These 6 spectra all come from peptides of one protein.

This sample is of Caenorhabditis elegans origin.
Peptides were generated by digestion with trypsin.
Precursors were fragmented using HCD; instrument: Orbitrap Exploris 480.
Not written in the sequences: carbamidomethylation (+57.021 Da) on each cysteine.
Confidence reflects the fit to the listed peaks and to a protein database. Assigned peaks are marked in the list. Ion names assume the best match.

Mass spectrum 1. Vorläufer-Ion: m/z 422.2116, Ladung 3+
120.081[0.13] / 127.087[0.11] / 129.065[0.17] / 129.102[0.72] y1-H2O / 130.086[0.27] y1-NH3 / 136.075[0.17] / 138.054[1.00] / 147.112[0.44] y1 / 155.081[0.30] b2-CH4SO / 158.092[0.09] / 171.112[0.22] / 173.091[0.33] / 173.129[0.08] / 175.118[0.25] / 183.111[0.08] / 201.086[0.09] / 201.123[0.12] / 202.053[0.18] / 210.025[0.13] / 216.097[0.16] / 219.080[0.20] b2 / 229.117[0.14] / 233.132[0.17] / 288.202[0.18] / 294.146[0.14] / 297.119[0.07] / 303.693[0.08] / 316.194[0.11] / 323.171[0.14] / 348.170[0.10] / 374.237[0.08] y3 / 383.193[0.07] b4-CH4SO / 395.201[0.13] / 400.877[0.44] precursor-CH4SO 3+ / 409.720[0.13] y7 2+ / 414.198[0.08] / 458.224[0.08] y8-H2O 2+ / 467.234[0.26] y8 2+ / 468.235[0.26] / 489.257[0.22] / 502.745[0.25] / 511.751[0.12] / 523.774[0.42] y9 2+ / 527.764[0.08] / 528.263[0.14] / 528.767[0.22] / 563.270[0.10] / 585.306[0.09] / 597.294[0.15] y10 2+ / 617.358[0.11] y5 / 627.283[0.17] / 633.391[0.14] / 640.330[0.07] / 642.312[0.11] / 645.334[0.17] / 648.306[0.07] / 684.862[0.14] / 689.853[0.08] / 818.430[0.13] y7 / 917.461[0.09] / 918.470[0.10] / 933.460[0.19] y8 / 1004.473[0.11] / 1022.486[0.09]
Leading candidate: AM[Oxidation]LDSNKDNLK
Confidence in the match: 0.99

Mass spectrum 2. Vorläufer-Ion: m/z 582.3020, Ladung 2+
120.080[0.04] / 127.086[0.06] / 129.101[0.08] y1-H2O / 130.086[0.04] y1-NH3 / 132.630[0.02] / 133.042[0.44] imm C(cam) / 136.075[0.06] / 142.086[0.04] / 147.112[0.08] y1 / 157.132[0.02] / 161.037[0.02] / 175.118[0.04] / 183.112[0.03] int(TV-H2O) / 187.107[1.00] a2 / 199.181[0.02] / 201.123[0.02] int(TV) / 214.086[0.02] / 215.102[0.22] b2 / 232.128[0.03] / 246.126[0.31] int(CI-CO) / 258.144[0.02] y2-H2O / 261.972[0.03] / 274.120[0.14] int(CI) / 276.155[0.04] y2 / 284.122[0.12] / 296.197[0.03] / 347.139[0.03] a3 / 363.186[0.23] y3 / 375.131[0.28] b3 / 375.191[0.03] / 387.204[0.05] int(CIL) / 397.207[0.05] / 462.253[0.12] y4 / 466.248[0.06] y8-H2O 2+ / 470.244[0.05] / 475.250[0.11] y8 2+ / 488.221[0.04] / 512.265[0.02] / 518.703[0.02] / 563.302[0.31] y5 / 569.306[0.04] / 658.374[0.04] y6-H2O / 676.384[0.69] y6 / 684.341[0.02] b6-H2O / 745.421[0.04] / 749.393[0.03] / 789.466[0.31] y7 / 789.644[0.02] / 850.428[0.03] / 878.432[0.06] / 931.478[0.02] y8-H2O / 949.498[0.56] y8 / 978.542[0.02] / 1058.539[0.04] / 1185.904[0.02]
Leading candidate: DVCILTVSEK
Confidence in the match: 0.99

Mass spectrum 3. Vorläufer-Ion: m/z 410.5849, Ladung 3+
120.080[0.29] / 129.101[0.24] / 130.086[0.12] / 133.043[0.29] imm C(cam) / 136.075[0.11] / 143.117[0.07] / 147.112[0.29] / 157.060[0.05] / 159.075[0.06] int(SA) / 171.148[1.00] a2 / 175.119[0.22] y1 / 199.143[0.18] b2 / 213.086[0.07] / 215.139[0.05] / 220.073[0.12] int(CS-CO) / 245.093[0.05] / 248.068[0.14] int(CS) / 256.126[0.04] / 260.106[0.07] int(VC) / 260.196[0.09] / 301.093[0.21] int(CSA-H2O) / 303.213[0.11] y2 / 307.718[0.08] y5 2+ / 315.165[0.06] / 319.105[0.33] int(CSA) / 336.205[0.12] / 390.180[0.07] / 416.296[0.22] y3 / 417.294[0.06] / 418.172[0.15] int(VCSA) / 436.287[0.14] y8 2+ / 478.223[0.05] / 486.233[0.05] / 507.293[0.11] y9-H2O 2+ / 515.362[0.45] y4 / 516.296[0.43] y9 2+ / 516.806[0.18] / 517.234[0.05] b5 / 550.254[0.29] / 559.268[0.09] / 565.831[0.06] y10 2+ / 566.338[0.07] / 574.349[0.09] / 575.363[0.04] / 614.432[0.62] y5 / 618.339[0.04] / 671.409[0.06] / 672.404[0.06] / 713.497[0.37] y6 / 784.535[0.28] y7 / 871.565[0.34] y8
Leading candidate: VVCSAVVVIKR
Confidence in the match: 0.99

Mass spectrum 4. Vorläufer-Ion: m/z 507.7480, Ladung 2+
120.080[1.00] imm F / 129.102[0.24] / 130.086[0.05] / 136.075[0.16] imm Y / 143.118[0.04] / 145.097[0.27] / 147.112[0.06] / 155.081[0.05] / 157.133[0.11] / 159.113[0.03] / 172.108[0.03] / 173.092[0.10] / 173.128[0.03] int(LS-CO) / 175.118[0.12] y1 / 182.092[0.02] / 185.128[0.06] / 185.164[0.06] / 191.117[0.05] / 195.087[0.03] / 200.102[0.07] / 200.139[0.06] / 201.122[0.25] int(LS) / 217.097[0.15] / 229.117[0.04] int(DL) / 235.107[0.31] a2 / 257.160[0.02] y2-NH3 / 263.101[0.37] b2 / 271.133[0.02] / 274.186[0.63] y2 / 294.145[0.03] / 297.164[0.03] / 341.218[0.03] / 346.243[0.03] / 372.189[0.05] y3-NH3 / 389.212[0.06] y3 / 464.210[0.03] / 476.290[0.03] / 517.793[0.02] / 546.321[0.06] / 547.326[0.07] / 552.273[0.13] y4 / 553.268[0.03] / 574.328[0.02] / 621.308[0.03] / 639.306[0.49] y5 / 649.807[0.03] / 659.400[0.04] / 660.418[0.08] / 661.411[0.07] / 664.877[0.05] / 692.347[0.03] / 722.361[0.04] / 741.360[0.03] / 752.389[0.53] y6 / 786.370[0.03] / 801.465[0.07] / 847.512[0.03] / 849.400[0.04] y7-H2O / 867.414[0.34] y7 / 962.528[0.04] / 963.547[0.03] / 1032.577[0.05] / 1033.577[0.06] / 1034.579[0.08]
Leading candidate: FDLSYDVR
Confidence in the match: 0.99

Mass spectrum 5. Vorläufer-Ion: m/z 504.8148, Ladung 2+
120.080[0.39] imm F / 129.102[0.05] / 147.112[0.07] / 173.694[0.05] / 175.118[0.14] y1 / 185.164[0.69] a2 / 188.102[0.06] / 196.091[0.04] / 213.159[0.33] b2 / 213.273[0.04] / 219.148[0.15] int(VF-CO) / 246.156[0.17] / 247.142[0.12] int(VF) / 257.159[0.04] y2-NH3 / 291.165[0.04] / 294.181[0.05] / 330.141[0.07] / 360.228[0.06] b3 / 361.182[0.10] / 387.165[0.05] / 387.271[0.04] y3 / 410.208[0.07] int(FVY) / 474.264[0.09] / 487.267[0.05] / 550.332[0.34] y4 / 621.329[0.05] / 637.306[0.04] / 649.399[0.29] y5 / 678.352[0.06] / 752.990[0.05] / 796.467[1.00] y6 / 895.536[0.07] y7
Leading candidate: LVFVYLVR
Confidence in the match: 0.99

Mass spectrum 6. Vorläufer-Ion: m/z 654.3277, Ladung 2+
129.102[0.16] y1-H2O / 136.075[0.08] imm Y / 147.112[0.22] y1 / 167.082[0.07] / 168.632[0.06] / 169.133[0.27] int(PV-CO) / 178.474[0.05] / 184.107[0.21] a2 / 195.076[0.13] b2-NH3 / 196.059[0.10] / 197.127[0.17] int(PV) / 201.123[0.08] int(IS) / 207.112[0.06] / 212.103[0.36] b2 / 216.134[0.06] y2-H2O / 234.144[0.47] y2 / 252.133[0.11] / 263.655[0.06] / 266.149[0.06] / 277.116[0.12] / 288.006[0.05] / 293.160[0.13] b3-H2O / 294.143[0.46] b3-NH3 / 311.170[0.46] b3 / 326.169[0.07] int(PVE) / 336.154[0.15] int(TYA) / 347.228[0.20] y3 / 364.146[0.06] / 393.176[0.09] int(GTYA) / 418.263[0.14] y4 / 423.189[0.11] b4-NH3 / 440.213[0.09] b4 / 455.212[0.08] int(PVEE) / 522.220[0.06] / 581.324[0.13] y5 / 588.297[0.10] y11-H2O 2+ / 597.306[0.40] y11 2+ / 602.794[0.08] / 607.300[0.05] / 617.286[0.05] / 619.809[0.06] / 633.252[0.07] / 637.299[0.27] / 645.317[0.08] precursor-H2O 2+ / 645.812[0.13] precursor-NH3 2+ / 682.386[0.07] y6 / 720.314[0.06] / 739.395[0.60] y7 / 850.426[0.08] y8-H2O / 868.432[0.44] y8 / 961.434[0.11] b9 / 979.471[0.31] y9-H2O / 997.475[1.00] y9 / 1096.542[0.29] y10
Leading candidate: NPVEEGTYAISK
Confidence in the match: 0.99

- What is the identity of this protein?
  AP-3 complex subunit beta (apb-3, O45718).

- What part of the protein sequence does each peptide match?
  AMLDSNKDNLK (33-43), LVFVYLVR (81-88), NPVEEGTYAISK (319-330), VVCSAVVVIKR (420-430), FDLSYDVR (525-532), DVCILTVSEK (913-922).

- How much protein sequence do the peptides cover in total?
  Coverage 6% (60/945 residues).